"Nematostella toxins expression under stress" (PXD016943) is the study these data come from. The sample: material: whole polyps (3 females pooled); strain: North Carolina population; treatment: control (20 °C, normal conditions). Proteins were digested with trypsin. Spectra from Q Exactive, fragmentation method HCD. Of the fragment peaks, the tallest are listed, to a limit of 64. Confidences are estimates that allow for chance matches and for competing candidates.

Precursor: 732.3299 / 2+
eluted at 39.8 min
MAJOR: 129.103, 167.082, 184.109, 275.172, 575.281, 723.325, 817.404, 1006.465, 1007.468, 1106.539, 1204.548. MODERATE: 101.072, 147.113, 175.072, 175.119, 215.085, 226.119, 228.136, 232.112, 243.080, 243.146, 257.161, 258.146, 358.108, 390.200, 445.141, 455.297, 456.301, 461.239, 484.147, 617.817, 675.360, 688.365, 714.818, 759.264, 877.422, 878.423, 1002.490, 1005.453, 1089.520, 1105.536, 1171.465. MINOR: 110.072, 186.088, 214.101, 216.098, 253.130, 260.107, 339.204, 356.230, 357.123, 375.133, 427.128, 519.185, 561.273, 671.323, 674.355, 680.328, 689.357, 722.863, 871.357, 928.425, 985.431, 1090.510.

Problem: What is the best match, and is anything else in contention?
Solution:
* QMDSGQELNADQK, 0.99

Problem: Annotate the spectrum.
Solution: 129.103 is y1-H2O, 723.325 is precursor-H2O^2, 575.281 is y5, 275.172 is y2, 817.404 is y7, 1204.548 is y11, 232.112 is a2, 1002.490 is y9, 258.146 is y2-NH3, 147.113 is y1, 243.080 is b2-NH3, 688.365 is y6, 390.200 is y3, 358.108 is b3-NH3, 257.161 is y2-H2O, 445.141 is b4-NH3, 461.239 is y4, 1089.520 is y10, 101.072 is a1, 1171.465 is b11-H2O, 759.264 is b7-NH3, 228.136 is internal-LN, 357.123 is b3-H2O, 260.107 is b2, 186.088 is internal-GQ, 375.133 is b3, 871.357 is b8-H2O, 519.185 is b5